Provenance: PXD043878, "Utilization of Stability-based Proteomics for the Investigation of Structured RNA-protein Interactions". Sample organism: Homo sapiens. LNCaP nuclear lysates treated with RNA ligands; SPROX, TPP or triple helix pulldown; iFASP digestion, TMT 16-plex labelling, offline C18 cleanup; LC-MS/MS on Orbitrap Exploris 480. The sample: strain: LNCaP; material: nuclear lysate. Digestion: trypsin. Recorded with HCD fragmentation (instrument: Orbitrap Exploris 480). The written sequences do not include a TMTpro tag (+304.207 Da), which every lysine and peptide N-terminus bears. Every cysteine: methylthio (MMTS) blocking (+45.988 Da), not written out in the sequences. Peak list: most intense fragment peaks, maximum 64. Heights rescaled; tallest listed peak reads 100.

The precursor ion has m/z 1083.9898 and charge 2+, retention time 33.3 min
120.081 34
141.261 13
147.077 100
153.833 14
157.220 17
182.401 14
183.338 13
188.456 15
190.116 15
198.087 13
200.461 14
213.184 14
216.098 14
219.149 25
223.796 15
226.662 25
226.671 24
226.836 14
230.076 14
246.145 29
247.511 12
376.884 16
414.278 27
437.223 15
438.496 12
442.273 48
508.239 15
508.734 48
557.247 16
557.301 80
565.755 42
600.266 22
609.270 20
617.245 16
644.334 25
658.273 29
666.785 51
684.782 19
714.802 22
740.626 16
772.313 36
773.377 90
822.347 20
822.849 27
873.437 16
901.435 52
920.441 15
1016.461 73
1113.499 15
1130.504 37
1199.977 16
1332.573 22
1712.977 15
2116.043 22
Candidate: HDSEQDNSDNNTIFVQ - very strong
Mods: only the fixed ones; Molecular formula: C83[13C]7H136N24[15N]2O36; Theoretical neutral mass: 2165.9786 Da; Matched intensity: 62%; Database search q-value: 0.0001; From protein: RNA-binding protein FUS (FUS, P35637); Position in protein: 275-290; Measured neutral mass: 2165.965 Da
Identified fragments:
120.081 34 Imm-F
141.261 13 ?
147.077 100 y1
153.833 14 ?
157.220 17 ?
182.401 14 ?
183.338 13 ?
188.456 15 ?
190.116 15 ?
198.087 13 internal NT-H2O
200.461 14 ?
213.184 14 ?
216.098 14 internal NT
219.149 25 ?
223.796 15 ?
226.662 25 ?
226.671 24 ?
226.836 14 ?
230.076 14 internal DN
246.145 29 y2
247.511 12 ?
376.884 16 ?
414.278 27 a1
437.223 15 ?
438.496 12 ?
442.273 48 b1
508.239 15 ?
508.734 48 ?
557.247 16 ?
557.301 80 b2
565.755 42 ?
600.266 22 b8-H2O^2
609.270 20 b8^2
617.245 16 ?
644.334 25 b3
658.273 29 b9-NH3^2
666.785 51 b9^2
684.782 19 ?
714.802 22 b10-H2O^2
740.626 16 ?
772.313 36 b11-NH3^2
773.377 90 b4
822.347 20 b12-H2O^2
822.849 27 b12-H2O^2 isotope
873.437 16 a5
901.435 52 b5
920.441 15 ?
1016.461 73 b6
1113.499 15 ?
1130.504 37 b7
1199.977 16 ?
1332.573 22 b9
1712.977 15 ?
2116.043 22 ?